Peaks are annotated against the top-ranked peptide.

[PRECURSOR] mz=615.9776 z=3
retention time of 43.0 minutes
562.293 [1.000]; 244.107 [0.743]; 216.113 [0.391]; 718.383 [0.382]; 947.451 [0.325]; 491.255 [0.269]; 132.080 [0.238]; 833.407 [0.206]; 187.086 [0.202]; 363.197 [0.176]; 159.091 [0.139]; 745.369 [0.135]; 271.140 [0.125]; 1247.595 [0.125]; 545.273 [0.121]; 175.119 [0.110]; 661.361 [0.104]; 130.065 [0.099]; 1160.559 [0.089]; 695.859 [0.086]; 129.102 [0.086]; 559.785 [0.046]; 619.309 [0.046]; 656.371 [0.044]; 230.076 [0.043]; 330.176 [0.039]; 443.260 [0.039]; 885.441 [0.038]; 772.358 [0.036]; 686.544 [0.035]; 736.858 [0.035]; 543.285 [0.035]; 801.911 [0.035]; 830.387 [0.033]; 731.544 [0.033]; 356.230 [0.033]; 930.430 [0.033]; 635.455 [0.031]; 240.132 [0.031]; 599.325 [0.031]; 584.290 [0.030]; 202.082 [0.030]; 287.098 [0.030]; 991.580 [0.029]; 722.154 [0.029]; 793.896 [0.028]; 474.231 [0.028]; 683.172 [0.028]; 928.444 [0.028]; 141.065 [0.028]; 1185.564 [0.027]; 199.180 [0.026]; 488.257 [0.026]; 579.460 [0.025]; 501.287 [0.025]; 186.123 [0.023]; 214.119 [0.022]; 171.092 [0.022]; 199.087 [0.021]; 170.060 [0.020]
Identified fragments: y1 at 175.12, y3 at 363.20, y4 at 491.26, y5 at 562.29, y6 at 661.36, y7 at 718.38, y8 at 833.41, y9 at 947.45, y9^2 at 474.23, y11 at 1160.56, y12 at 1247.60, y13^2 at 745.37, y14^2 at 801.91, b2 at 244.11, b4 at 599.33, b10 at 1185.56, y9-NH3 at 930.43, y13-NH3^2 at 736.86, a2 at 216.11, internal NV-CO at 186.12, internal SN at 202.08, internal NV at 214.12, internal ND at 230.08, internal NDG at 287.10, internal K[GG]S at 330.18, internal LK[GG] at 356.23, internal LK[GG]S at 443.26, internal K[GG]SNV at 543.29, imm W at 159.09
Match: GWLK[GG]SNVNDGVAQSTR
P(correct): 99%
Chemical formula: C77H124N26O27 | Monoisotopic mass: 1844.9129 Da | Precursor error: -1.1 ppm | Bonds covered: 12 of 15 | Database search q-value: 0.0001 | From protein: Triosephosphate isomerase (Tpi1, P17751) | Observed mass: 1844.911 Da | Order not fixed by the main ion series: G1-W2, N6-V7, S14-T15

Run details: The sample is from Mus musculus. Recorded for this sample: material: macrophages; treatment: vehicle (PBS); extract: K-ε-GG ubiquitin remnant peptide enrichment. Enzymatic digestion was performed using trypsin. Acquisition: HCD on Q Exactive.